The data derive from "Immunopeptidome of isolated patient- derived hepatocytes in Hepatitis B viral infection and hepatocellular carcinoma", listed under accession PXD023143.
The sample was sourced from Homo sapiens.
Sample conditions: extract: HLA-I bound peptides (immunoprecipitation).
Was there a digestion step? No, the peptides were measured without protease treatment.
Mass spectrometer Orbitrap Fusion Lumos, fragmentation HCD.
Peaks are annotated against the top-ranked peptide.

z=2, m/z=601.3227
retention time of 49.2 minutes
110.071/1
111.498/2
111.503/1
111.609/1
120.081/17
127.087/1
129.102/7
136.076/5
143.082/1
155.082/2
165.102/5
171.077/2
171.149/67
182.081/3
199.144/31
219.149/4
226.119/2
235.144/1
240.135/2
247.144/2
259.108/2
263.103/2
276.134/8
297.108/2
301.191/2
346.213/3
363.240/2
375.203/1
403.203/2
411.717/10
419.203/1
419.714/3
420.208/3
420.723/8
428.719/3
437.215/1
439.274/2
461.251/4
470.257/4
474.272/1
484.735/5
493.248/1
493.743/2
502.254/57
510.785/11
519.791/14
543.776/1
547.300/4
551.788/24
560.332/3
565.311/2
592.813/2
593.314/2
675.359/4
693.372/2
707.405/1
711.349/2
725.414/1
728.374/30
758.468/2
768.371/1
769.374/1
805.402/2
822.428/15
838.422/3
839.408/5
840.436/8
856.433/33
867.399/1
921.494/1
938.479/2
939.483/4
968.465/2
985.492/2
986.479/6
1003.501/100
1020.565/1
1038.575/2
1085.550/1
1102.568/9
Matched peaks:
182.081  y1
297.108  y2
728.374  y5
856.433  y6
428.719  y6^2
1003.501  y7
502.254  y7^2
1102.568  y8
551.788  y8^2
199.144  b2
346.213  b3
474.272  b4
758.468  b6
1020.565  b8
510.785  b8^2
711.349  y5-17
838.422  y6-18
839.408  y6-17
419.714  y6-18^2
420.208  y6-17^2
985.492  y7-18
986.479  y7-17
493.248  y7-18^2
493.743  y7-17^2
1085.550  y8-17
171.149  a2
592.813  precursor-17^2
219.149  int VF-28
247.144  int VF
263.103  int FD
276.134  int FQ
375.203  int VFQ
419.203  int RFD
547.300  int KRFD
560.332  int FQKR
120.081  imm. F
136.076  imm. Y
593.314  precursor-17^2 isotope
Proposed peptides: {"VVFQKRFDY": "confident"}
Formula: C58H84N14O14; Monoisotopic mass: 1200.6291 Da; Precursor mass error: +1.4 ppm; Intensity explained: 77%; Bonds covered: 7 of 8; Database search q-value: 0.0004; From protein: Cytochrome P450 2C8 (CYP2C8, P10632); Organism: Homo sapiens; Neutral mass: 1200.631 Da; Stretches of unproven order: K5-R6